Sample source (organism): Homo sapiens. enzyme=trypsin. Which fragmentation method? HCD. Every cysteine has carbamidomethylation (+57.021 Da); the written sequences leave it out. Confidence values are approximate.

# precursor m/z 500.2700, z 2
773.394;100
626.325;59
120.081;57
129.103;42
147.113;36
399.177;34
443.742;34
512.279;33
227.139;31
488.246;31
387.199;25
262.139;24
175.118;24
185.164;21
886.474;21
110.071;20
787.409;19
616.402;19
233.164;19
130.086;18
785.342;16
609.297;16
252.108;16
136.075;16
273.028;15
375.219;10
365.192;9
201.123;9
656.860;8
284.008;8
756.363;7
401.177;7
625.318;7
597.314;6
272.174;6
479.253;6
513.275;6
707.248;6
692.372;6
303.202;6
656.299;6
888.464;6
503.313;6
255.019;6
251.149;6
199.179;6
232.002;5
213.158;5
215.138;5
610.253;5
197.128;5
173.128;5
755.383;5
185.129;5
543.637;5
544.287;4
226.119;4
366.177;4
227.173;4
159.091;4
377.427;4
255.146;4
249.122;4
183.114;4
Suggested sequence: (ac)-ALFNHIDK
Certainty: 0.90
Chemical formula: C46H70N12O13; Error: +6.9 ppm; Intensity explained: 67%; Cleavages seen: 7 of 7; Protein: RNA polymerase II-associated protein 3 (RPAP3, Q9H6T3); Position in protein: 641-648; Residues whose order the peaks leave open: none
Peak annotations:
773.394;100 [y6]
626.325;59 [y5]
120.081;57 [Imm-F]
129.103;42 [y1-H2O]
147.113;36 [y1]
399.177;34 [int. FNH]
443.742;34 [y7++]
512.279;33 [y4]
227.139;31 [b2]
488.246;31 [b4]
387.199;25 [y6++]
262.139;24 [y2]
175.118;24 [none]
185.164;21 [none]
886.474;21 [y7]
110.071;20 [Imm-H]
787.409;19 [none]
616.402;19 [none]
233.164;19 [none]
130.086;18 [y1-NH3]
785.342;16 [none]
609.297;16 [y5-NH3]
252.108;16 [int. NH]
136.075;16 [none]
273.028;15 [none]
375.219;10 [y3]
365.192;9 [int. NHI]
201.123;9 [none]
656.860;8 [none]
284.008;8 [none]
756.363;7 [y6-NH3]
401.177;7 [none]
625.318;7 [b5]
597.314;6 [a5]
272.174;6 [none]
479.253;6 [none]
513.275;6 [none]
707.248;6 [none]
692.372;6 [none]
303.202;6 [none]
656.299;6 [none]
888.464;6 [none]
503.313;6 [none]
255.019;6 [none]
251.149;6 [int. HI]
199.179;6 [none]
232.002;5 [none]
213.158;5 [none]
215.138;5 [none]
610.253;5 [none]
197.128;5 [none]
173.128;5 [none]
755.383;5 [y6-H2O]
185.129;5 [none]
543.637;5 [none]
544.287;4 [none]
226.119;4 [none]
366.177;4 [int. HID]
227.173;4 [none]
159.091;4 [none]
377.427;4 [none]
255.146;4 [none]
249.122;4 [none]
183.114;4 [none]